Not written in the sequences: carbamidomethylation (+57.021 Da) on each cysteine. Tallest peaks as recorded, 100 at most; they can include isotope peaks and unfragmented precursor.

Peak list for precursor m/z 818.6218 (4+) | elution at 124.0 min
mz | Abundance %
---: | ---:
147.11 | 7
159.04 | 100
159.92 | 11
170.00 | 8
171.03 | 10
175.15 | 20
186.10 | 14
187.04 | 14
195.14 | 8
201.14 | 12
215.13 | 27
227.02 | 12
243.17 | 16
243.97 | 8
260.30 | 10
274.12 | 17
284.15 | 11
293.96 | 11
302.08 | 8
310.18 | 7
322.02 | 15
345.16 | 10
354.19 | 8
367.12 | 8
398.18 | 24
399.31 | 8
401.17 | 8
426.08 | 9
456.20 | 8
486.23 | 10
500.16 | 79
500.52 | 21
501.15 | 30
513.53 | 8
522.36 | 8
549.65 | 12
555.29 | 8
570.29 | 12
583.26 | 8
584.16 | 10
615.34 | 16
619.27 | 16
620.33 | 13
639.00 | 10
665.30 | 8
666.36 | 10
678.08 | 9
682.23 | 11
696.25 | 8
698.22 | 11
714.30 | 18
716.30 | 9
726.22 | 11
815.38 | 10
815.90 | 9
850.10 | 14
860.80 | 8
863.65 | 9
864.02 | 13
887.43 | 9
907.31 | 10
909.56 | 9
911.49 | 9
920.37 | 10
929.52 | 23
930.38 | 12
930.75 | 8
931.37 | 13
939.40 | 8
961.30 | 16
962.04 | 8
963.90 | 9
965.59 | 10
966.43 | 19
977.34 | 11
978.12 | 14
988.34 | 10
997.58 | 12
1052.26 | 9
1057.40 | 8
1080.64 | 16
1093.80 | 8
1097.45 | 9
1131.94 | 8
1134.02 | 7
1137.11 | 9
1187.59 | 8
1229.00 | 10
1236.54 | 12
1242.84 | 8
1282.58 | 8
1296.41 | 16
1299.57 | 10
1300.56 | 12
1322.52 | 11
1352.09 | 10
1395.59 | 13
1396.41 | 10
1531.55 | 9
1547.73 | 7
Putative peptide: NPWGQVEWTGKWNDNCPSWNTVDPEVR (very high, 99%)
PTMs: only the fixed ones; Mass error: +0.1 ppm; Bond coverage: 14 of 26
Assignments: 159.04 Imm-W, 500.16 y4+, 398.18 b3+, 929.52 y8+, 175.15 y1+, 714.30 y6+, 274.12 y2+, 615.34 y5+, 850.10 b14++, 978.12 b16-H2O++, 930.38 y8+ 13C, 997.58 b8+, 682.23 b6+, 815.38 y7+, 1299.57 y11+, 1229.00 b20++, 907.31 b15++, 911.49 y8-H2O+, 399.31 b3+ 13C, 195.14 b2-NH3+, 583.26 b5+, 665.30 b6-NH3+, 1282.58 y11-NH3+, 555.29 a5+

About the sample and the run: Sample origin: Mus musculus. The proteins had been digested by trypsin. Expect fragment mass errors of up to 0.5 m/z.